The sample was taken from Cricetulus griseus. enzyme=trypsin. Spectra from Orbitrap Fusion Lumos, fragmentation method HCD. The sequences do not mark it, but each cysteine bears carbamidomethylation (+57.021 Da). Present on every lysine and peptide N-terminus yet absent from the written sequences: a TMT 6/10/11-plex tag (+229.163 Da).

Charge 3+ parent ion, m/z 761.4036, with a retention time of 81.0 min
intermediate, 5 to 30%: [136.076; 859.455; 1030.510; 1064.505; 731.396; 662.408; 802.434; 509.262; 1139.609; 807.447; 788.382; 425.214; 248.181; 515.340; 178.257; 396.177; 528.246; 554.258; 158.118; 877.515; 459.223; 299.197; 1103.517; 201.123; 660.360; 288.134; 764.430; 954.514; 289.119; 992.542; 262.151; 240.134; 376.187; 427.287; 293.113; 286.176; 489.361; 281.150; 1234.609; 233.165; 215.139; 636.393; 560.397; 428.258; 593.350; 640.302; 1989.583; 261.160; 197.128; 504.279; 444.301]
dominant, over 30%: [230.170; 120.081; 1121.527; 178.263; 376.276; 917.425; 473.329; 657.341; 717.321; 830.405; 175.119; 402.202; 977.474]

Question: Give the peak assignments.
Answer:
175.119: y1
504.279: y4
764.430: y6
877.515: y7
992.542: y8
1139.609: y9
657.341: b5
788.382: b6
917.425: b7
1030.510: b8
427.287: a3
376.187: int LFD
120.081: imm(F)
230.170: whole tag

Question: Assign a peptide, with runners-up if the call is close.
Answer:
- AGPSDMELLFDIFLETVR, probability 0.99